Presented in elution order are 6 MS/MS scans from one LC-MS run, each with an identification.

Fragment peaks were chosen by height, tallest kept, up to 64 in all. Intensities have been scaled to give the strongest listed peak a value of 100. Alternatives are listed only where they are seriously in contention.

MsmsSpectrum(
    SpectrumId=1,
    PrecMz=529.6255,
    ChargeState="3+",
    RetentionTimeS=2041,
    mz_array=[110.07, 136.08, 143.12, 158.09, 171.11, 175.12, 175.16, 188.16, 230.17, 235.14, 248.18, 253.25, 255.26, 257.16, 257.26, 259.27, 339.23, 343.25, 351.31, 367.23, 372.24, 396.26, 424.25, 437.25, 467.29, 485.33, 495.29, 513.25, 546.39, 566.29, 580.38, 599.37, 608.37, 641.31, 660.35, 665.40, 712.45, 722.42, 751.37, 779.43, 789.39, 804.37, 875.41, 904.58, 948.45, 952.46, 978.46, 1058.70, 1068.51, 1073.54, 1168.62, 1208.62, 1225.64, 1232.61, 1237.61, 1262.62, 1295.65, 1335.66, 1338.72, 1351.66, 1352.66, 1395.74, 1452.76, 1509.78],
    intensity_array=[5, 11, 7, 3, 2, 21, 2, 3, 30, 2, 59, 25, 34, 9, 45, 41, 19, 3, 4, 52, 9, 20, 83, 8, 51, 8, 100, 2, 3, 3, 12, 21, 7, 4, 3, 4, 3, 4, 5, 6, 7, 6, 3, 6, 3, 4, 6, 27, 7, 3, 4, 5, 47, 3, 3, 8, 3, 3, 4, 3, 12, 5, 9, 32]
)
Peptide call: (tmt)-AALNLAYQNHSR - 90%
Precursor mass error: +1.2 ppm; Share of listed intensity explained: 13%; Cleavages seen: 8 of 11; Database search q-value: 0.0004; Protein match: leucine--tRNA ligase (KIW84_054755, A0A9D5AIW8); Protein's organism: Pisum sativum; Measured neutral mass: 1585.855 Da; Residues the ladder does not order: A1-A2, N9-S11
Ion assignments: 110.07 (immonium H) | 136.08 (immonium Y) | 158.09 (y1-NH3) | 175.12 (y1) | 230.17 (whole tag) | 372.24 (b2) | 485.33 (b3) | 513.25 (y4) | 599.37 (b4) | 641.31 (y5) | 712.45 (b5) | 804.37 (y6) | 875.41 (y7)

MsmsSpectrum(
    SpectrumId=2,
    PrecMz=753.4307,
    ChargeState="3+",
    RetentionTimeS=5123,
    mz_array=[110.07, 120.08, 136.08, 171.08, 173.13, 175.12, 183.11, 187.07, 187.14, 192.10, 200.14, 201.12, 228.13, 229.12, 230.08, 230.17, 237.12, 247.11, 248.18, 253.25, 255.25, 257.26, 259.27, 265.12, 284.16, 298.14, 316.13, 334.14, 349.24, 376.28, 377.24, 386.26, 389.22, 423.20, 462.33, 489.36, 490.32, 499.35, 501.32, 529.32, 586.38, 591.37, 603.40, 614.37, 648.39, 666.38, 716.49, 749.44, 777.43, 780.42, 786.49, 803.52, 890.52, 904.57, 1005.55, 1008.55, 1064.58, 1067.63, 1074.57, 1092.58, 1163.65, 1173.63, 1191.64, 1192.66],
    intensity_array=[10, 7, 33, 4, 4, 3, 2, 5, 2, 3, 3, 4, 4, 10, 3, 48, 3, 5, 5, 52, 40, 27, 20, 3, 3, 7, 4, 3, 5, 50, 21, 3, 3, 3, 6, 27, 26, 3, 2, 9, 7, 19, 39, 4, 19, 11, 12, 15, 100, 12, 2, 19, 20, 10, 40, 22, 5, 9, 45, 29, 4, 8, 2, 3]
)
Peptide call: (tmt)-FITGELDSVYTSLNLK(tmt) - 99%
Precursor mass error: +4.0 ppm; Share of listed intensity explained: 72%; Cleavages seen: 15 of 15; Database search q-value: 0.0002; Protein match: soluble epoxide hydrolase (KIW84_030585, A0A9D5AWE8); Protein's organism: Pisum sativum; Measured neutral mass: 2257.270 Da; Residues the ladder does not order: none
Ion assignments: 120.08 (immonium F) | 136.08 (immonium Y) | 173.13 (int SL-CO) | 183.11 (int SL-H2O) | 187.07 (int GE) | 200.14 (int LN-CO) | 201.12 (int SL) | 228.13 (int LN) | 229.12 (int LD) | 230.17 (whole tag) | 237.12 (int YT-CO) | 247.11 (int YT-H2O) | 265.12 (int YT) | 349.24 (a1) | 376.28 (y1) | 377.24 (b1) | 462.33 (a2) | 489.36 (y2) | 490.32 (b2) | 586.38 (y3-NH3) | 591.37 (b3) | 603.40 (y3) | 648.39 (b4) | 716.49 (y4) | 749.44 (a5) | 777.43 (b5) | 786.49 (y5-NH3) | 803.52 (y5) | 890.52 (b6) | 904.57 (y6) | 1005.55 (b7) | 1064.58 (a8) | 1067.63 (y7) | 1074.57 (b8-H2O) | 1092.58 (b8) | 1163.65 (a9) | 1173.63 (b9-H2O) | 1191.64 (b9) | 1192.66 (b9 isotope)

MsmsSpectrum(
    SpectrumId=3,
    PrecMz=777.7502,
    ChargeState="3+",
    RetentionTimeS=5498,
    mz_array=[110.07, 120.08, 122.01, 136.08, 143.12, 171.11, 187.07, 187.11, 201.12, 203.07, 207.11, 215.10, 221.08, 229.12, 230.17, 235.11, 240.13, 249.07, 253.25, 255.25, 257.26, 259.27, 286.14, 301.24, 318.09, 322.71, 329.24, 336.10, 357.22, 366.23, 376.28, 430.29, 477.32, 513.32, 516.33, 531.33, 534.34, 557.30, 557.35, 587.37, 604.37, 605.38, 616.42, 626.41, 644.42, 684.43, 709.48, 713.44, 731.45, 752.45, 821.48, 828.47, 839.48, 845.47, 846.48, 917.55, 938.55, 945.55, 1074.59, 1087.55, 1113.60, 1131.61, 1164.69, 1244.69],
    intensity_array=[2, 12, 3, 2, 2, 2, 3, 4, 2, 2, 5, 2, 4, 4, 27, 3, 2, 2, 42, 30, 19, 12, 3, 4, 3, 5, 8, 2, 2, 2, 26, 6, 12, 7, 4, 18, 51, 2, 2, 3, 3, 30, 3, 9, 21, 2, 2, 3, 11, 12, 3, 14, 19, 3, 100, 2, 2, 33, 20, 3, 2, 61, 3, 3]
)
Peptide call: [+229.1629]-VTTLSDVEGLC[+45.9877]VSFAGTK[+229.1629] - 90%
Measured neutral mass: 2330.229 Da
Ion assignments: 120.08 (immonium F) | 143.12 (int GL-CO) | 171.11 (int GL) | 187.07 (int EG) | 187.11 (int VS) | 201.12 (int LS) | 203.07 (int SD) | 207.11 (int SF-CO) | 215.10 (int DV) | 221.08 (int C[+45.9877]V-CO) | 229.12 (int VE) | 230.17 (whole tag) | 235.11 (int SF) | 249.07 (int C[+45.9877]V) | 286.14 (int VEG) | 301.24 (a1) | 318.09 (int C[+45.9877]VS-H2O) | 329.24 (b1) | 336.10 (int C[+45.9877]VS) | 376.28 (y1) | 430.29 (b2) | 477.32 (y2) | 513.32 (b3-H2O) | 516.33 (y3-H2O) | 531.33 (b3) | 534.34 (y3) | 587.37 (y4-H2O) | 605.38 (y4) | 616.42 (a4) | 626.41 (b4-H2O) | 644.42 (b4) | 713.44 (b5-H2O) | 731.45 (b5) | 752.45 (y5) | 821.48 (y6-H2O) | 828.47 (b6-H2O) | 839.48 (y6) | 846.48 (b6) | 917.55 (a7) | 938.55 (y7) | 945.55 (b7) | 1074.59 (b8) | 1087.55 (y8) | 1113.60 (b9-H2O) | 1131.61 (b9) | 1244.69 (b10)

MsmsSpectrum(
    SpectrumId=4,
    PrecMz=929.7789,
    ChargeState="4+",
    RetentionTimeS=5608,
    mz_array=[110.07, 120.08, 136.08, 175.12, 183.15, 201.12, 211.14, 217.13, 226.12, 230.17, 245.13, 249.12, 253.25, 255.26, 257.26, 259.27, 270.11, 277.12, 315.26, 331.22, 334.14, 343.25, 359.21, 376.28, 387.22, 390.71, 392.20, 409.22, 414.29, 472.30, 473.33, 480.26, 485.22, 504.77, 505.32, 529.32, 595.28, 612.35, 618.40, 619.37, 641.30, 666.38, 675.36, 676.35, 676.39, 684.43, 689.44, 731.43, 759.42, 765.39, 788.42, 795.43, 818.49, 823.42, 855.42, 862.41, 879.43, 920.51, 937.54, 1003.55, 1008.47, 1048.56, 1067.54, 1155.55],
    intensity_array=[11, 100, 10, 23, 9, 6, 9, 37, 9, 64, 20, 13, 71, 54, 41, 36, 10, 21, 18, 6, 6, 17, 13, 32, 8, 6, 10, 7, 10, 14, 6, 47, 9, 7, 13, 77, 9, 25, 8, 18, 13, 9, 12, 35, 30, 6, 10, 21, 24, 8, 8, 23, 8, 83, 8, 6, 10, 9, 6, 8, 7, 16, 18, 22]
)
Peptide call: (tmt)-EIFGPFQVVTDYK(tmt)DHQLPIVLEALEK(tmt) - 90%
Precursor mass error: +0.5 ppm; Share of listed intensity explained: 28%; Cleavages seen: 12 of 25; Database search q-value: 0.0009; Protein match: Aldehyde dehydrogenase domain-containing protein (KIW84_041706, A0A9D5ASE6); Protein's organism: Pisum sativum; Measured neutral mass: 3715.086 Da; Residues the ladder does not order: P5-F6, V8-Q16, L17-L21
Ion assignments: 110.07 (immonium H) | 120.08 (immonium F) | 136.08 (immonium Y) | 230.17 (whole tag) | 331.22 (a1) | 359.21 (b1) | 376.28 (y1) | 472.30 (b2) | 505.32 (y2) | 618.40 (y3) | 619.37 (b3) | 676.39 (b4) | 689.44 (y4) | 788.42 (b16³⁺) | 818.49 (y5) | 920.51 (b6) | 1048.56 (b7)

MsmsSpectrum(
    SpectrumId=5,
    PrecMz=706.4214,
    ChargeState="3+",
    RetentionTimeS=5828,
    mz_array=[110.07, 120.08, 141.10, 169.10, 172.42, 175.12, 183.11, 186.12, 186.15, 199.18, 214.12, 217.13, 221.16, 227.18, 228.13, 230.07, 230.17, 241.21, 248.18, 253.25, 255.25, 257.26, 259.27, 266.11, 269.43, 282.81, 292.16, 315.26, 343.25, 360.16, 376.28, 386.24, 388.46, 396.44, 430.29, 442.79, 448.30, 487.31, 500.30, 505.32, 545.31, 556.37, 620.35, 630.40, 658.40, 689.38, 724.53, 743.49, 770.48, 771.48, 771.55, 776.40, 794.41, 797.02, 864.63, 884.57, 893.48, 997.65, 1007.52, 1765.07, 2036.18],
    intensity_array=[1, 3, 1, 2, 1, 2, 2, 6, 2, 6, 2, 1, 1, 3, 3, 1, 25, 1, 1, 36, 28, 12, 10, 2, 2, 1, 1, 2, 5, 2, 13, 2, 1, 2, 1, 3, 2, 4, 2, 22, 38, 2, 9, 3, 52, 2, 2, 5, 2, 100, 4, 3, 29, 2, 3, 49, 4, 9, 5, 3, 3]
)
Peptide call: (tmt)-LSDLLILLNVSSDEK(tmt) - 99%
Precursor mass error: +1.3 ppm; Share of listed intensity explained: 73%; Cleavages seen: 13 of 14; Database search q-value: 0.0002; Protein match: SIT4 phosphatase-associated family protein (KIW84_057722, A0A9D4X3W2); Protein's organism: Pisum sativum; Measured neutral mass: 2116.242 Da; Residues the ladder does not order: none
Ion assignments: 186.12 (int NV-CO) | 199.18 (int LL-CO) | 214.12 (int NV) | 227.18 (int LL) | 228.13 (int LN) | 230.17 (whole tag) | 315.26 (a1) | 343.25 (b1) | 376.28 (y1) | 430.29 (b2) | 487.31 (y2-H2O) | 505.32 (y2) | 545.31 (b3) | 620.35 (y3) | 630.40 (a4) | 658.40 (b4) | 743.49 (a5) | 771.48 (b5) | 776.40 (y5-H2O) | 794.41 (y5) | 884.57 (b6) | 893.48 (y6) | 997.65 (b7) | 1007.52 (y7)

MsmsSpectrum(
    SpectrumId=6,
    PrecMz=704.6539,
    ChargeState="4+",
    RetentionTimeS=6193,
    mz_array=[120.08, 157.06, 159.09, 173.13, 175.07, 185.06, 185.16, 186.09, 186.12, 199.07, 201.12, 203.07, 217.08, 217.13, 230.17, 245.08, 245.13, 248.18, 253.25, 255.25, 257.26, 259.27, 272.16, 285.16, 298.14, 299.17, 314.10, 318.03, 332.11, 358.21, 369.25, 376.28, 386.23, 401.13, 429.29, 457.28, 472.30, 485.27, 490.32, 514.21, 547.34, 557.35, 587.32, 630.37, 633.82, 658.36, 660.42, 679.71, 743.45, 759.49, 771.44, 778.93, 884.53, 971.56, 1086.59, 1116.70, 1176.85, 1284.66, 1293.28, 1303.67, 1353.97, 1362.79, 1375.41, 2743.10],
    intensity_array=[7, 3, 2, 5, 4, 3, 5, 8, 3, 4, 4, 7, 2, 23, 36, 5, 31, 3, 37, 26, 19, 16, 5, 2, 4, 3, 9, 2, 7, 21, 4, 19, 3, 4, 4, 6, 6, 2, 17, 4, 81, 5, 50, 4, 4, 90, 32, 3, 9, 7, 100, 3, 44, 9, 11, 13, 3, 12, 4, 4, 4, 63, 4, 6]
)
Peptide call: (tmt)-ELDALLSDESLANVPFLVLGNK(tmt) - 99%
Precursor mass error: +2.9 ppm; Share of listed intensity explained: 74%; Cleavages seen: 13 of 21; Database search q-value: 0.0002; Protein match: small monomeric GTPase (KIW84_030634, A0A9D4XNF1); Protein's organism: Pisum sativum; Measured neutral mass: 2814.586 Da; Residues the ladder does not order: E1-L2, E9-V14, P15-L17
Ion assignments: 120.08 (immonium F) | 173.13 (int LS-CO) | 175.07 (int SD-CO) | 185.06 (int SD-H2O) | 186.09 (int AN) | 199.07 (int ES-H2O) | 201.12 (int LS) | 203.07 (int SD) | 217.08 (int ES) | 217.13 (int PF-CO) | 230.17 (whole tag) | 245.08 (int DE) | 245.13 (int PF) | 272.16 (int SLA) | 285.16 (int ANV) | 299.17 (int LAN) | 314.10 (int SDE-H2O) | 332.11 (int SDE) | 358.21 (int PFL) | 376.28 (y1) | 457.28 (int VPFL) | 472.30 (b2) | 490.32 (y2) | 547.34 (y3) | 587.32 (b3) | 630.37 (a4) | 658.36 (b4) | 660.42 (y4) | 743.45 (a5) | 759.49 (y5) | 771.44 (b5) | 884.53 (b6) | 971.56 (b7) | 1086.59 (b8) | 1116.70 (y8) | 1284.66 (b10-H2O)

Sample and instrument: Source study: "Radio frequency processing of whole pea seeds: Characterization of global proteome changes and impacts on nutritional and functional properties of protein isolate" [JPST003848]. The material is from Lathyrus oleraceus subsp. oleraceus. Yellow pea seeds were treated with radio frequency processing and the protein isolate was analysed by TMT-labelled global proteomics. Runs are fractions of two TMT plexes; the mixed conditions are labelled within each run. The protein sample was treated with trypsin for digestion. Measurements were performed with Q Exactive as the instrument.